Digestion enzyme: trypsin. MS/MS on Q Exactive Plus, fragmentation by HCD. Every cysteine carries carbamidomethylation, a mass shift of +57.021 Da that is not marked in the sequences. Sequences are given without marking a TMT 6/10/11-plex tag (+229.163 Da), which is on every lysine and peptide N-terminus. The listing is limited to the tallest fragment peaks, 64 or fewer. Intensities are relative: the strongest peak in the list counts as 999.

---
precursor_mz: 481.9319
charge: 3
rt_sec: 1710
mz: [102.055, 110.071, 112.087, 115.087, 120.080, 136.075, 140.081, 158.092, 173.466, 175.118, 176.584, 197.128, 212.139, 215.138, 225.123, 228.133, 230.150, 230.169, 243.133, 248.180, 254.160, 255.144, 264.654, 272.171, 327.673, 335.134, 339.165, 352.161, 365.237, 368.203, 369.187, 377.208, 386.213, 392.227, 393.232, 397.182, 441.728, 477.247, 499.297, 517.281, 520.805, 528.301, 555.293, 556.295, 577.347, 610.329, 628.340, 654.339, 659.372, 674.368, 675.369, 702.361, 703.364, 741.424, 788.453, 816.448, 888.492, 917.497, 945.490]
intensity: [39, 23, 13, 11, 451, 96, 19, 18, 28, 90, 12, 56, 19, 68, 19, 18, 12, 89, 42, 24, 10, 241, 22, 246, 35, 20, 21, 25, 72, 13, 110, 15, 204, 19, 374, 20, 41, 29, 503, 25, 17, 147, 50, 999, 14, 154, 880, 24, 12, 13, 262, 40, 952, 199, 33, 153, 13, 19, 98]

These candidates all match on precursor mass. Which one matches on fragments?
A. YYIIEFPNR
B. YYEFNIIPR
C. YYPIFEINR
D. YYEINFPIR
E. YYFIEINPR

(E)
Matching the b and y ions to the spectrum gives 5 for A, 5 for B, 4 for C, 4 for D and 12 for E.

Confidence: secure, 99%
Identified fragments:
mz,ion
556.295,b2
703.364,b3
628.340,y5
499.297,y4
120.080,immonium F
393.232,b1
675.369,a3
272.171,y2
255.144,y2-NH3
386.213,y3
741.424,y6
610.329,y5-H2O
816.448,b4
528.301,a2
369.187,y3-NH3
945.490,b5
136.075,immonium Y
175.118,y1
230.169,cleaved tag
365.237,a1
215.138,int IE-CO
243.133,int IE
102.055,immonium E
788.453,a4
517.281,y8-H2O(2+)
917.497,a5
225.123,int IE-H2O
158.092,y1-NH3
228.133,int IN
368.203,y3-H2O
112.087,immonium R-NH3
888.492,y7
254.160,y2-H2O